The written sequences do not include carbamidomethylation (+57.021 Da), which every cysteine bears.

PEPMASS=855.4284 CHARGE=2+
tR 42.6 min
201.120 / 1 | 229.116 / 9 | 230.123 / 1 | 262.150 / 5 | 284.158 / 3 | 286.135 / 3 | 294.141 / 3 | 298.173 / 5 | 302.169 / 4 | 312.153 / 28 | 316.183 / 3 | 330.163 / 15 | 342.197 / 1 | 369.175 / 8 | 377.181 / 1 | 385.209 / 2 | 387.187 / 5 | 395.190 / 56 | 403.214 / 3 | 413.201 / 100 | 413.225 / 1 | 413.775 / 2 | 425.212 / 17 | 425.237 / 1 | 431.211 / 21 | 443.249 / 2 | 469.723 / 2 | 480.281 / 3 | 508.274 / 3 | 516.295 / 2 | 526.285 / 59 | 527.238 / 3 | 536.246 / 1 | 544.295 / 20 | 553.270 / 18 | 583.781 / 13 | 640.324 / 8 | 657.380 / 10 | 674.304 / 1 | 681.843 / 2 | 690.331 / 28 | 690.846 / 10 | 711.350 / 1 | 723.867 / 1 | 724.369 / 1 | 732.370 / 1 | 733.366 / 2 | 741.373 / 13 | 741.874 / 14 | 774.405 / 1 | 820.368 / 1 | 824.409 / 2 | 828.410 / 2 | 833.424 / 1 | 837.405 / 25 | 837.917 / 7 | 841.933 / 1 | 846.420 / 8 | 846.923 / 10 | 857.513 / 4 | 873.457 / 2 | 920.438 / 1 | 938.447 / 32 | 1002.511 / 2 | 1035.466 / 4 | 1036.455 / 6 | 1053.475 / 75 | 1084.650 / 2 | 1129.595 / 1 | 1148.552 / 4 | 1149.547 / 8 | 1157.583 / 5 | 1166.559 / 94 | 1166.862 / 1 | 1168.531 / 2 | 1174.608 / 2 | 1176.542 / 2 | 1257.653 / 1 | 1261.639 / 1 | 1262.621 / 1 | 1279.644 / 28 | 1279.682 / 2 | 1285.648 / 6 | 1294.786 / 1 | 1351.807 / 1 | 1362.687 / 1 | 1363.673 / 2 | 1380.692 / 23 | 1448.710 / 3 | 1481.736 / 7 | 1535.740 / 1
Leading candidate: [+27.9949]-SITTIIDTFHQYSR
Estimated confidence: 90%
Elemental formula: C76H116N20O25
Intensity explained: 85%
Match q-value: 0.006
From protein: Protein S100-A9 (S100a9, P31725)
Assignments: 262.150 y2 | 425.212 y3 | 553.270 y4 | 690.331 y5 | 837.405 y6 | 938.447 y7 | 469.723 y7++ | 1053.475 y8 | 527.238 y8++ | 1166.559 y9 | 583.781 y9++ | 1279.644 y10 | 640.324 y10++ | 1380.692 y11 | 690.846 y11++ | 1481.736 y12 | 741.373 y12++ | 229.116 b2 | 330.163 b3 | 431.211 b4 | 544.295 b5 | 657.380 b6 | 873.457 b8 | 1157.583 b10 | 1285.648 b11 | 1448.710 b12 | 1535.740 b13 | 536.246 y4-NH3 | 820.368 y6-NH3 | 920.438 y7-H2O | 1035.466 y8-H2O | 1036.455 y8-NH3 | 1148.552 y9-H2O | 1149.547 y9-NH3 | 1261.639 y10-H2O | 1262.621 y10-NH3 | 1362.687 y11-H2O | 1363.673 y11-NH3 | 681.843 y11-H2O++ | 732.370 y12-H2O++ | 312.153 b3-H2O | 413.201 b4-H2O | 526.285 b5-H2O | 1002.511 b9-H2O | 201.120 a2 | 302.169 a3 | 1257.653 a11 | 846.420 prec-H2O++ | 846.923 prec-NH3++ | 298.173 ITT-H2O internal | 316.183 ITT internal | 443.249 TIID internal | 741.874 y12++ M+1

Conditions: Species of origin: Mus musculus. The sample: material: spleen macrophages; health: beta-thalassemia; genotype: Hbbth3/+ (heterozygous beta1/beta2 globin deletion). The protease here was trypsin. Data acquired on timsTOF Pro 2.